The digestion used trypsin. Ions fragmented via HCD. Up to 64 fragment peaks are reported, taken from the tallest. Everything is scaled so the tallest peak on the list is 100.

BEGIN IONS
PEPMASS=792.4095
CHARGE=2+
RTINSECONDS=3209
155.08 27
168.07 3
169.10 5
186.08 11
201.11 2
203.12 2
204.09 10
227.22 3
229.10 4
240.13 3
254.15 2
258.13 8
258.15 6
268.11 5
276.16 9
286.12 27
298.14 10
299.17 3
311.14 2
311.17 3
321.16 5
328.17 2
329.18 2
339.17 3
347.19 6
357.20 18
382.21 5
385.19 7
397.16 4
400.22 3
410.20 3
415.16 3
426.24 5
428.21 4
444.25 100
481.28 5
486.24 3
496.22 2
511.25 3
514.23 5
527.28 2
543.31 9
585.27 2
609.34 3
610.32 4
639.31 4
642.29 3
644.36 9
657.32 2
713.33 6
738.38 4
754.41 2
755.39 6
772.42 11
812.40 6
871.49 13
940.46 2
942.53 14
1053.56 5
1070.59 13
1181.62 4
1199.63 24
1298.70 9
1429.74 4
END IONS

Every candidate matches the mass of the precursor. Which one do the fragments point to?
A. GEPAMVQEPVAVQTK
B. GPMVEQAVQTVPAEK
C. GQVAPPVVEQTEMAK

B: GPMVEQAVQTVPAEK. Counting the matched b and y ions gives 3 for A, 20 for B and 0 for C.

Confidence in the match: 0.99
Fragment ions: 155.08: b2 | 169.10: int(PA) | 201.11: int(PM-CO) | 229.10: int(PM) | 258.13: a3 | 258.15: y2-H2O | 268.11: b3-H2O | 276.16: y2 | 286.12: b3 | 298.14: int(PAE) | 299.17: int(QAV) | 328.17: int(PMV) | 329.18: y3-H2O | 347.19: y3 | 357.20: a4 | 385.19: b4 | 400.22: int(AVQT) | 426.24: y4-H2O | 428.21: int(VEQA) | 444.25: y4 | 486.24: a5 | 496.22: b5-H2O | 514.23: b5 | 527.28: y10-NH3²⁺ | 543.31: y5 | 585.27: int(PMVEQ) | 642.29: b6 | 644.36: y6 | 713.33: b7 | 754.41: y7-H2O | 755.39: y7-NH3 | 772.42: y7 | 812.40: b8 | 871.49: y8 | 940.46: b9 | 942.53: y9 | 1053.56: y10-NH3 | 1070.59: y10 | 1181.62: y11-H2O | 1199.63: y11 | 1298.70: y12 | 1429.74: y13